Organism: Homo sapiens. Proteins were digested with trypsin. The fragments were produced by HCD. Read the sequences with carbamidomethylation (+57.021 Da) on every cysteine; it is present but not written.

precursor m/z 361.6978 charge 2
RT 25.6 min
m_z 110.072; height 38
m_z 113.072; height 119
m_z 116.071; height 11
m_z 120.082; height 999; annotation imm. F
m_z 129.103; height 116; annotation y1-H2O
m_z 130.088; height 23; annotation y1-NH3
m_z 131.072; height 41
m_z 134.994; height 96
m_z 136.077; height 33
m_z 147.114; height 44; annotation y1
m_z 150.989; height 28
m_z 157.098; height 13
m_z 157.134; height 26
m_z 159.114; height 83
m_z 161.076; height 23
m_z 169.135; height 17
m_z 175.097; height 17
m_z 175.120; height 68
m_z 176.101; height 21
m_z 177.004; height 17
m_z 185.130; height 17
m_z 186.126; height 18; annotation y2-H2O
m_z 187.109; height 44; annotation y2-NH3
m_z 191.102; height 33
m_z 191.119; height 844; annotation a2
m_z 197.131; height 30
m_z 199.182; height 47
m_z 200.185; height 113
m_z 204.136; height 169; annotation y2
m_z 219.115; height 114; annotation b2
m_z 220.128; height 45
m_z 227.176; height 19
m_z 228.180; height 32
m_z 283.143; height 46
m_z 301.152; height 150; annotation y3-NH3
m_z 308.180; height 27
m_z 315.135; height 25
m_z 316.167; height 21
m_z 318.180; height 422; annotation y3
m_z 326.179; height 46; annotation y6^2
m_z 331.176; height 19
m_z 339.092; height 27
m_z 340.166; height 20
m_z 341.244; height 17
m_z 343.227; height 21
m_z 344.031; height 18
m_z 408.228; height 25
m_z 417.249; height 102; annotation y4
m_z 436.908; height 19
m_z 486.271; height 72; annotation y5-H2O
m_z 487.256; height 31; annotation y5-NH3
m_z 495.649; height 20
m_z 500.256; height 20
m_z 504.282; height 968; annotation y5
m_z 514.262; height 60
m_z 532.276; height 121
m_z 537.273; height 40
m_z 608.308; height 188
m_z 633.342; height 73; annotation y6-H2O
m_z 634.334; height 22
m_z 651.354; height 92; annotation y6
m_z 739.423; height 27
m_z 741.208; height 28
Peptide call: AFSVNGK
Est. probability: 0.99
Modified residues: none
Formula: C32H51N9O10
Monoisotopic mass: 721.3759 Da
Precursor error: +7.1 ppm
Share of listed intensity explained: 71%
From protein: Zinc finger protein 23 (ZNF23, P17027)
Organism: Homo sapiens